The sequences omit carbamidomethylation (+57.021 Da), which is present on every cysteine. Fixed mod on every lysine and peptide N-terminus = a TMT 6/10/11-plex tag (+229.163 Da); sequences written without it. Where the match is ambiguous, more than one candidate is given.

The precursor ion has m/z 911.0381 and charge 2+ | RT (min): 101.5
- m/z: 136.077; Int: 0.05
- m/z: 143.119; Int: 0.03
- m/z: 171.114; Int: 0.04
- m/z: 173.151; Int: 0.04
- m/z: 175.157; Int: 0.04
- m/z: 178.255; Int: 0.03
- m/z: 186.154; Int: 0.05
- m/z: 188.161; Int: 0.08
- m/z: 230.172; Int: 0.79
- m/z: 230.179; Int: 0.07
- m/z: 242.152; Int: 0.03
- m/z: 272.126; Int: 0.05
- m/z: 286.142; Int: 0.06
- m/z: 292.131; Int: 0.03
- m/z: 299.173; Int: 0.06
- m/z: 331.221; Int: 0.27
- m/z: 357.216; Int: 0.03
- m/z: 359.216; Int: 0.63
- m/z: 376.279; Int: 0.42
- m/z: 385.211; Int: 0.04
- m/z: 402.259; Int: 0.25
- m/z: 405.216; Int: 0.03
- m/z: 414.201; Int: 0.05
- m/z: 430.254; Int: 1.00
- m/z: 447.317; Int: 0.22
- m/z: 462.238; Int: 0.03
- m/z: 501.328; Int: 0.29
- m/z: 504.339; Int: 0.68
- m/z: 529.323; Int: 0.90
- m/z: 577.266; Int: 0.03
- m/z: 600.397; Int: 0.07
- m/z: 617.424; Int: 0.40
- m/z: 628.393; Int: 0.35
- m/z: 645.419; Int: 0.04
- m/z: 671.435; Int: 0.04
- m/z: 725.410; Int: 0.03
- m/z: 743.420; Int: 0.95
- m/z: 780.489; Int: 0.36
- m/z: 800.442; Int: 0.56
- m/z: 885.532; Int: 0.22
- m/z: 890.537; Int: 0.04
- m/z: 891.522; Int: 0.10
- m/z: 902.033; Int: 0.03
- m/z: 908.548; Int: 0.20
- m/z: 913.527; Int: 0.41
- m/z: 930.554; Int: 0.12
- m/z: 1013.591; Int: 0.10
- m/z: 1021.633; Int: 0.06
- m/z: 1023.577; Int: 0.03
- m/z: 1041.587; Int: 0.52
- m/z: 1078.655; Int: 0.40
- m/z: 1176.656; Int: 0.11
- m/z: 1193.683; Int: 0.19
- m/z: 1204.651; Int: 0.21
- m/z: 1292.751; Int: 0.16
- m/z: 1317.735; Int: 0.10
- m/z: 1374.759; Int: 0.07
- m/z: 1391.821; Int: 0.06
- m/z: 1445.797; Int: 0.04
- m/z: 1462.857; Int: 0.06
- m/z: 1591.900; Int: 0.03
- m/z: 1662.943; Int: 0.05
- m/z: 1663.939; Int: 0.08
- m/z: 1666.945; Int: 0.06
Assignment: EAVVDGLQYLGAK
Probability: 99%
Mods: only the fixed ones | Molecular formula: C77[13C]8H139N17[15N]2O24 | Calculated mass: 1820.0449 Da | Error: +9.2 ppm | Bonds covered: 12 of 12 | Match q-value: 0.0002 | Protein: Acetate kinase (ackA, B8FRT2) | Residues: 341-353 | Protein's organism: Desulfitobacterium hafniense | Measured neutral mass: 1820.062 Da | Residues whose order the peaks leave open: none
Ions assigned:
- m/z: 136.077; Int: 0.05 Imm-Y
- m/z: 143.119; Int: 0.03 int AV-CO
- m/z: 171.114; Int: 0.04 int AV
- m/z: 173.151; Int: 0.04 n/a
- m/z: 175.157; Int: 0.04 n/a
- m/z: 178.255; Int: 0.03 n/a
- m/z: 186.154; Int: 0.05 n/a
- m/z: 188.161; Int: 0.08 n/a
- m/z: 230.172; Int: 0.79 tag ion
- m/z: 230.179; Int: 0.07 n/a
- m/z: 242.152; Int: 0.03 int LQ
- m/z: 272.126; Int: 0.05 int VDG
- m/z: 286.142; Int: 0.06 int DGL
- m/z: 292.131; Int: 0.03 int QY
- m/z: 299.173; Int: 0.06 int GLQ
- m/z: 331.221; Int: 0.27 a1+
- m/z: 357.216; Int: 0.03 n/a
- m/z: 359.216; Int: 0.63 b1+
- m/z: 376.279; Int: 0.42 y1+
- m/z: 385.211; Int: 0.04 int AVVD
- m/z: 402.259; Int: 0.25 a2+
- m/z: 405.216; Int: 0.03 int LQY
- m/z: 414.201; Int: 0.05 int DGLQ
- m/z: 430.254; Int: 1.00 b2+
- m/z: 447.317; Int: 0.22 y2+
- m/z: 462.238; Int: 0.03 int GLQY
- m/z: 501.328; Int: 0.29 a3+
- m/z: 504.339; Int: 0.68 y3+
- m/z: 529.323; Int: 0.90 b3+
- m/z: 577.266; Int: 0.03 n/a
- m/z: 600.397; Int: 0.07 y4-NH3+
- m/z: 617.424; Int: 0.40 y4+
- m/z: 628.393; Int: 0.35 b4+
- m/z: 645.419; Int: 0.04 n/a
- m/z: 671.435; Int: 0.04 n/a
- m/z: 725.410; Int: 0.03 b5-H2O+
- m/z: 743.420; Int: 0.95 b5+
- m/z: 780.489; Int: 0.36 y5+
- m/z: 800.442; Int: 0.56 b6+
- m/z: 885.532; Int: 0.22 a7+
- m/z: 890.537; Int: 0.04 n/a
- m/z: 891.522; Int: 0.10 y6-NH3+
- m/z: 902.033; Int: 0.03 parent-H2O++
- m/z: 908.548; Int: 0.20 y6+
- m/z: 913.527; Int: 0.41 b7+
- m/z: 930.554; Int: 0.12 n/a
- m/z: 1013.591; Int: 0.10 a8+
- m/z: 1021.633; Int: 0.06 y7+
- m/z: 1023.577; Int: 0.03 b8-H2O+
- m/z: 1041.587; Int: 0.52 b8+
- m/z: 1078.655; Int: 0.40 y8+
- m/z: 1176.656; Int: 0.11 y9-NH3+
- m/z: 1193.683; Int: 0.19 y9+
- m/z: 1204.651; Int: 0.21 b9+
- m/z: 1292.751; Int: 0.16 y10+
- m/z: 1317.735; Int: 0.10 b10+
- m/z: 1374.759; Int: 0.07 b11+
- m/z: 1391.821; Int: 0.06 y11+
- m/z: 1445.797; Int: 0.04 b12+
- m/z: 1462.857; Int: 0.06 y12+
- m/z: 1591.900; Int: 0.03 n/a
- m/z: 1662.943; Int: 0.05 n/a
- m/z: 1663.939; Int: 0.08 n/a
- m/z: 1666.945; Int: 0.06 n/a

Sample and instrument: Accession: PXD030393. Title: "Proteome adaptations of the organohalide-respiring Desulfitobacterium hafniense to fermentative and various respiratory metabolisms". The specimen is from Desulfitobacterium hafniense DCB-2. Sample details: strain: DCB-2; material: cells; extract: OFF-Gel peptide fraction; fraction: 01. Protease: trypsin. Recorded with HCD fragmentation (instrument: Orbitrap Fusion Lumos).